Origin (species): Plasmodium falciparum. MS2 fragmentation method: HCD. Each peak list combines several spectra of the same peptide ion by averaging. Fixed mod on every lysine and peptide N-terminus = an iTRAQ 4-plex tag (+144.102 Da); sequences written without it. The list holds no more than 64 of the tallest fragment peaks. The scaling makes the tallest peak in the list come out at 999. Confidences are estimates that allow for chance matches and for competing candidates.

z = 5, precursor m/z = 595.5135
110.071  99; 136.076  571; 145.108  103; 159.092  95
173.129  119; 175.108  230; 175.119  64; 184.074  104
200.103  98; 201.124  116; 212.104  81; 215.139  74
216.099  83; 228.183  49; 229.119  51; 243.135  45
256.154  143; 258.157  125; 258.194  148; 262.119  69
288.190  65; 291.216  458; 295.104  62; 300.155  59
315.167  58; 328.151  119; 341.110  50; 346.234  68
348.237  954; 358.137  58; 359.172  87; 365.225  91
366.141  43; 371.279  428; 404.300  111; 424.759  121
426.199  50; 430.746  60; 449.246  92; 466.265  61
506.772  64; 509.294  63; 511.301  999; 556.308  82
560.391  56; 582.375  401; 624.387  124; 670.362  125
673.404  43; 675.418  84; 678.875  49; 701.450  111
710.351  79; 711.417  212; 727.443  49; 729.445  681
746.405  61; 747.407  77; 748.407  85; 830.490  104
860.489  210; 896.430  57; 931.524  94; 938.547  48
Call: IIPNFMAQGGDITNFNGTGGLSIYGK (90%)
Modified residues: only the fixed ones
Cleavages seen: 12 of 25
Residues the ladder does not order: P3-N4, Q8-T18, G19-L21
Annotation:
110.071  99 "unknown"; 136.076  571 "imm Y"; 145.108  103 "intact tag"; 159.092  95 "unknown"
173.129  119 "internal LS-CO"; 175.108  230 "unknown"; 175.119  64 "unknown"; 184.074  104 "unknown"
200.103  98 "internal AQ"; 201.124  116 "internal LS"; 212.104  81 "internal PN"; 215.139  74 "internal IT"
216.099  83 "internal TN"; 228.183  49 "unknown"; 229.119  51 "internal DI"; 243.135  45 "unknown"
256.154  143 "y3²⁺"; 258.157  125 "unknown"; 258.194  148 "b1"; 262.119  69 "internal NF"
288.190  65 "unknown"; 291.216  458 "y1"; 295.104  62 "unknown"; 300.155  59 "unknown"
315.167  58 "internal GGLS"; 328.151  119 "unknown"; 341.110  50 "unknown"; 346.234  68 "unknown"
348.237  954 "y2"; 358.137  58 "internal QGGD"; 359.172  87 "internal PNF"; 365.225  91 "unknown"
366.141  43 "unknown"; 371.279  428 "b2"; 404.300  111 "unknown"; 424.759  121 "unknown"
426.199  50 "unknown"; 430.746  60 "unknown"; 449.246  92 "unknown"; 466.265  61 "unknown"
506.772  64 "unknown"; 509.294  63 "unknown"; 511.301  999 "y3"; 556.308  82 "unknown"
560.391  56 "unknown"; 582.375  401 "b4"; 624.387  124 "y4"; 670.362  125 "y12-H2O²⁺"
673.404  43 "unknown"; 675.418  84 "unknown"; 678.875  49 "unknown"; 701.450  111 "a5"
710.351  79 "unknown"; 711.417  212 "y5"; 727.443  49 "unknown"; 729.445  681 "b5"
746.405  61 "unknown"; 747.407  77 "unknown"; 748.407  85 "unknown"; 830.490  104 "unknown"
860.489  210 "b6"; 896.430  57 "unknown"; 931.524  94 "b7"; 938.547  48 "y8"